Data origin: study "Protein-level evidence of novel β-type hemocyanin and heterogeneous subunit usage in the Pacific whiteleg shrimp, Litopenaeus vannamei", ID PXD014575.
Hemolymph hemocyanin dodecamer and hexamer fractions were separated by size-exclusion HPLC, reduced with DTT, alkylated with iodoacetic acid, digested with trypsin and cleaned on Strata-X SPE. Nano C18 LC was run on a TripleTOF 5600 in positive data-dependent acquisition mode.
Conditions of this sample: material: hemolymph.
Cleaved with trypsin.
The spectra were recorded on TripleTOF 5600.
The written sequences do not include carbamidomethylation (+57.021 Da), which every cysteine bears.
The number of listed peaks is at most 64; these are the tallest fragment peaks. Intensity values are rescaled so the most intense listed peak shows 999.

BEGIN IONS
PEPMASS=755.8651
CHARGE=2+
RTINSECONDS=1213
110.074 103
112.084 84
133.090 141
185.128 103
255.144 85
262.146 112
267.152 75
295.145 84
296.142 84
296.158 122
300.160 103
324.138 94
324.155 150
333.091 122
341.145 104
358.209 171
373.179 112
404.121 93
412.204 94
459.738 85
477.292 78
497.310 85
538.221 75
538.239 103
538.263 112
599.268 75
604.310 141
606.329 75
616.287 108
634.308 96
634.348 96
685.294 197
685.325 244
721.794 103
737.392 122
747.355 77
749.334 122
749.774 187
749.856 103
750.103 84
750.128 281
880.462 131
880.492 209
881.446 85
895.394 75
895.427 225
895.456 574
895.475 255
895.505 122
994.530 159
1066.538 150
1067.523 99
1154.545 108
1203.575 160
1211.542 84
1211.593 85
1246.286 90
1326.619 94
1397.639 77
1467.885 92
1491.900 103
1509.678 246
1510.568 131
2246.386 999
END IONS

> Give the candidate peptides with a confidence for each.
LADGCVPIFFEDK (confidence 99%)

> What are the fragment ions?
- y2, 262.146
- y4, 538.263
- y5, 685.325
- y7, 895.456
- y8, 994.530
- y9, 1154.545
- y10, 1211.593
- y11, 1326.619
- y12, 1397.639
- b2, 185.128
- b3, 300.160
- b6, 616.287
- y3-18, 373.179
- precursor-17^2+, 747.355
- internal-DGC, 333.091

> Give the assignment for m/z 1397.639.
m/z 1397.639, ion y12, the last 12 residues (ADGCVPIFFEDK), charge 1+.